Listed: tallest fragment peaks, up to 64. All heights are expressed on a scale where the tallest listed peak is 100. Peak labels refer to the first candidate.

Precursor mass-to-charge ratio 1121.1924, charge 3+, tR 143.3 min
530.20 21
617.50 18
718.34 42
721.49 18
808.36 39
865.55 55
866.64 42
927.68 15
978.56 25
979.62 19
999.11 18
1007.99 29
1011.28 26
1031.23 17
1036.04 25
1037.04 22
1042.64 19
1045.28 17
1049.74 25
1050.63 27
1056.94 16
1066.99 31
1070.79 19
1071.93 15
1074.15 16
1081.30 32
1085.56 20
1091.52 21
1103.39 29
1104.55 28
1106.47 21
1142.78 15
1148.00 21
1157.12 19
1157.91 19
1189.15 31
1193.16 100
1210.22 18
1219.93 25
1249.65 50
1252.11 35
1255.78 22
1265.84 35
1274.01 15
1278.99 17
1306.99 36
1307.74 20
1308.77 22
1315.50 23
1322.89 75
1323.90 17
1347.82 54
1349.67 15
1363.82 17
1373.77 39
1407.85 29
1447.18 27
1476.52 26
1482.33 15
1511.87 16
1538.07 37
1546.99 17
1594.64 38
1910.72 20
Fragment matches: [(530.20, "y(4)"), (617.50, "y(5)"), (718.34, "y(6)"), (721.49, "b(4)"), (808.36, "b(5)"), (865.55, "y(7)"), (978.56, "y(8)"), (979.62, "y(8) isotope"), (999.11, "y(18)^2 or b(15)^2"), (1042.64, "b(16)^2"), (1049.74, "y(9)"), (1056.94, "y(19)^2"), (1148.00, "b(19)-18^2"), (1157.12, "b(19)^2"), (1322.89, "b(22)^2"), (1407.85, "b(24)-18^2"), (1538.07, "b(26)^2"), (1594.64, "b(27)^2")]
First choice: (+229.16)-VYQTSPTDEDEEDEESSAAALFTSELLR
Estimated probability: 0.90
Mods: a TMT 6/10/11-plex tag on the N-terminus
Calculated monoisotopic mass: 3360.5572 Da
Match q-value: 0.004
Residues the ladder does not order: V1-T4, P6-E9, D10-S16, S17-A19, E25-L26

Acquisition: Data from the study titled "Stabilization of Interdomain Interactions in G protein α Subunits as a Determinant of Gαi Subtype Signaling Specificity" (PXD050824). Sample origin: Homo sapiens. The enzyme used for digestion was trypsin. Note that the data were acquired on Orbitrap Fusion with CID fragmentation. Fragment tolerance: 0.5 m/z.